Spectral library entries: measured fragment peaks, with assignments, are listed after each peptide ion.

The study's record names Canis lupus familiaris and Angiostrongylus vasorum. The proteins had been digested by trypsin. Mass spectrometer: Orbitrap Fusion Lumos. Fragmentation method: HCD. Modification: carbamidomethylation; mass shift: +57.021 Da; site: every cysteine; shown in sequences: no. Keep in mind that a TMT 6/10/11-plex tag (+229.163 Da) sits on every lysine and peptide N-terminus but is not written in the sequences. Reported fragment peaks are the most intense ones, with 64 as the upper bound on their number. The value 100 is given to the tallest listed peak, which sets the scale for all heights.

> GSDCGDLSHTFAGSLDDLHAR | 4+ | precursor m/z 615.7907
110.071 : 46.73 = immonium H
120.080 : 13.75 = immonium F
175.118 : 35.47 = y1
178.276 : 76.61
178.283 : 81.20
179.654 : 8.09
192.110 : 44.19 = y3++
201.123 : 11.74 = int. LS
221.128 : 13.11 = int. TF-CO
225.097 : 14.50 = int. SH
226.118 : 8.26
229.118 : 9.36 = int. DL
230.169 : 23.40 = tag ion
246.155 : 31.91 = y2
248.653 : 12.04 = y4++
249.123 : 13.34 = int. TF
288.202 : 14.26
306.166 : 17.00 = y5++
363.679 : 12.34 = y6++
366.187 : 12.95 = y3-NH3
383.214 : 49.39 = y3
489.249 : 45.04 = b3
496.297 : 50.34 = y4
570.748 : 17.77 = b9-H2O++
579.754 : 20.09 = b9++
607.276 : 23.33
608.266 : 12.56
611.324 : 55.27 = y5
621.274 : 66.46 = b10-H2O++
630.278 : 64.55 = b10++
678.051 : 8.41
680.810 : 16.69
688.390 : 7.98
689.814 : 8.75
694.807 : 32.71 = b11-H2O++
703.813 : 26.49 = b11++
706.300 : 9.12 = b5
726.351 : 100.00 = y6
736.333 : 10.72
739.331 : 28.39 = b12++
767.841 : 29.17 = b13++
793.847 : 8.37
797.362 : 14.81
802.353 : 43.29 = b14-H2O++
811.359 : 17.77 = b14++
821.328 : 89.79 = b6
839.434 : 13.56 = y7
858.895 : 8.37 = b15-H2O++
934.410 : 23.94 = b7
982.929 : 8.16 = b17++
983.488 : 25.20 = y9
1003.434 : 23.99 = b8-H2O
1021.445 : 46.09 = b8
1022.135 : 8.72
1054.525 : 22.95 = y10
1094.543 : 8.50
1104.445 : 7.95
1118.139 : 8.05
1192.036 : 8.53
1201.594 : 12.32 = y11
1275.714 : 11.74
1390.162 : 9.76
1421.713 : 14.40
1518.952 : 12.13
Estimated confidence: very high

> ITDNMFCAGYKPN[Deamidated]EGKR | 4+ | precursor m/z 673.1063
104.053 : 15.35 = immonium M
120.080 : 26.15 = immonium F
133.043 : 6.88 = immonium C(cam)
175.118 : 12.33 = y1
178.279 : 23.63
230.169 : 41.08 = tag ion
282.123 : 11.86
295.202 : 21.39 = y3++
315.259 : 7.65 = a1
343.254 : 12.42 = b1
350.718 : 7.15 = y4-H2O++
359.723 : 100.00 = y4++
399.150 : 7.32 = int. PN[Deamidated]EG
430.173 : 8.63
431.182 : 30.60
459.176 : 8.12
465.763 : 10.33 = y6++
537.817 : 14.48
559.327 : 47.67 = b3
578.348 : 5.87 = int. GYK
589.396 : 6.23 = y3
629.336 : 9.31 = y12+++
629.670 : 14.48 = y12+++ iso1
644.392 : 6.75 = y7++
659.852 : 6.11
669.099 : 10.25
688.361 : 20.16
718.439 : 27.66 = y4
725.924 : 6.30 = y8++
728.373 : 5.18
736.888 : 85.39
745.919 : 8.01 = y9-NH3++
754.433 : 23.46 = y9++
771.397 : 5.38
776.415 : 14.69 = a5
780.404 : 33.58
781.437 : 8.75 = y10-NH3++
783.054 : 5.41 = y16+++
789.951 : 33.80 = y10++
804.409 : 61.35 = b5
809.416 : 5.80
820.750 : 5.70
833.465 : 6.66 = y5
839.089 : 8.29
844.431 : 5.60
844.762 : 20.13
861.457 : 16.17 = y11-NH3++
866.449 : 6.29
869.967 : 35.17 = y11++
880.446 : 8.53 = b11++
913.491 : 5.45 = y6-NH3
930.516 : 14.82 = y6
938.477 : 5.97
943.500 : 20.69 = y12++
951.477 : 20.01 = b6
961.541 : 9.76
986.486 : 26.68 = b13++
1021.495 : 11.93
1168.560 : 5.27
1174.076 : 5.21 = y16++
1189.654 : 5.45
1314.642 : 9.20
1375.710 : 5.28
1402.642 : 5.74
Estimated confidence: very high

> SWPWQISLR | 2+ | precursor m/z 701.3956
104.675 : 3.25
109.006 : 3.04
109.643 : 3.20
110.338 : 3.62
110.349 : 3.56
112.087 : 3.70 = immonium R-NH3
115.842 : 3.60
115.847 : 3.38
120.483 : 3.69
132.855 : 3.76
136.075 : 7.48
139.367 : 4.83
140.022 : 4.29
143.012 : 4.16
143.080 : 4.22
158.092 : 5.67 = y1-NH3
159.091 : 31.30 = immonium W
172.729 : 4.42
175.118 : 19.15 = y1
178.275 : 21.75
178.281 : 100.00
179.293 : 4.81
182.080 : 9.38
183.149 : 8.55
230.169 : 69.09 = tag ion
241.854 : 5.10
244.107 : 10.25
245.749 : 5.22
245.928 : 6.00
248.180 : 8.92
255.133 : 6.01
261.374 : 6.22
261.986 : 6.50
269.604 : 5.11
276.024 : 5.15
280.164 : 6.65
284.139 : 10.78
298.153 : 5.11
313.243 : 5.42
317.201 : 11.85 = b1
322.531 : 5.32
332.184 : 6.27
332.608 : 6.75
342.646 : 4.86
344.171 : 7.46
387.168 : 6.34
441.224 : 10.19
458.250 : 7.75
503.280 : 12.71 = b2
522.918 : 5.15
529.316 : 10.19
605.416 : 5.91
674.885 : 5.81
684.308 : 8.14
786.411 : 10.67 = b4
899.507 : 22.63 = y7
914.470 : 7.12 = b5
973.514 : 10.57
1081.064 : 6.26
1084.484 : 5.96
1172.614 : 6.84
1244.654 : 14.55
1246.665 : 20.90
Estimated confidence: very high

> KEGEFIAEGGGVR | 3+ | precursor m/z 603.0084
158.092 : 12.63 = y1-NH3
173.149 : 3.71
175.118 : 32.70 = y1
178.276 : 17.11
178.282 : 22.53
186.152 : 3.72
230.169 : 24.81 = tag ion
243.144 : 6.37
280.219 : 8.90
294.217 : 7.58 = b1++
314.181 : 5.66 = y3-NH3
344.741 : 20.39
354.176 : 6.53
358.738 : 24.72 = b2++
387.249 : 9.44 = b3++
428.225 : 4.61 = y5-NH3
437.271 : 4.15
437.773 : 38.91
445.250 : 55.54 = y5
451.268 : 6.59
451.770 : 71.15 = b4++
510.806 : 4.88
511.307 : 48.98
524.805 : 5.52
525.304 : 90.08 = b5++
567.849 : 28.08
574.293 : 20.20 = y6
581.350 : 6.61
581.846 : 65.70 = b6++
597.004 : 13.78 = parent-H2O+++
617.365 : 44.17 = b7++
645.330 : 62.33 = y7
667.888 : 7.66
681.886 : 33.28 = b8++
710.396 : 13.06 = b9++
738.907 : 29.54 = b10++
745.406 : 4.62
753.421 : 5.54
758.414 : 34.10 = y8
767.418 : 47.59 = b11++
789.426 : 17.14
802.956 : 5.01
816.434 : 10.32
817.939 : 15.32
824.945 : 72.14
825.444 : 100.00
826.949 : 74.93
839.944 : 4.85
892.475 : 4.59
902.534 : 14.41 = b4
905.482 : 29.54 = y9
1021.608 : 5.77 = a5
1034.526 : 7.10 = y10
1049.601 : 16.47 = b5
1091.546 : 33.46 = y11
1220.588 : 28.54 = y12
1420.718 : 4.43
1474.737 : 5.05
1480.744 : 4.48
1490.755 : 13.32
1492.755 : 30.15
1494.759 : 8.23
1496.777 : 16.64
1498.771 : 17.40
Estimated confidence: very high